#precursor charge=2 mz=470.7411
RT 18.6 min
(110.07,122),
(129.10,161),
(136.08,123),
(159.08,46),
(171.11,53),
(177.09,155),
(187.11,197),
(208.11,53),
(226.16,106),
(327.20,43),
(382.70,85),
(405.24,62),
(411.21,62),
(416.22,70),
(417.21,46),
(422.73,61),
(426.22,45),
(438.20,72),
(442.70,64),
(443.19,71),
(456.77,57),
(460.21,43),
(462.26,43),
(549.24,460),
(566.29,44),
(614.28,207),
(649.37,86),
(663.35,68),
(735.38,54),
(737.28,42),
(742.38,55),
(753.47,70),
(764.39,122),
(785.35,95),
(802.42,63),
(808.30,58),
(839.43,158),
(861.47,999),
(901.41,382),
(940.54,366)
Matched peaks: y2+ +SA 177.09, y6+ 614.28, y7+ +K 742.38, y8+ +P 839.43, b3+ +TPK 327.20, b6+ +PPQ 649.37, b7+ +D 764.39, b7++ 382.70, b8++ +S 426.22, y2-H2O+ 159.08, y8-H2O++ 411.21, b8-H2O++ 417.21, a2+ 171.11, internal-PPQD 438.20, internal-PKPPQD 663.35
Call: TPKPPQDSA
Est. probability: 0.99
Formula: C40H65N11O15
Theoretical neutral mass: 939.4662 Da
Cleavages seen: 6 of 8
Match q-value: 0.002
Protein: Pleckstrin homology domain-containing family A member 1 (PLEKHA1, Q9HB21)
Location: 183-191
Species: Homo sapiens
Order not fixed by the main ion series: P4-Q6

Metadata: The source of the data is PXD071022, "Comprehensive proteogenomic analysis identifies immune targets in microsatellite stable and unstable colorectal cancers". The sample was obtained from Homo sapiens. The sample: material: primary tumor tissue (colon); clinical group: colorectal adenocarcinoma; extract: HLA class I peptides (W6/32 immunoprecipitation). The spectra come from peptides that were not subjected to protease digestion. Recorded on Orbitrap Ascend.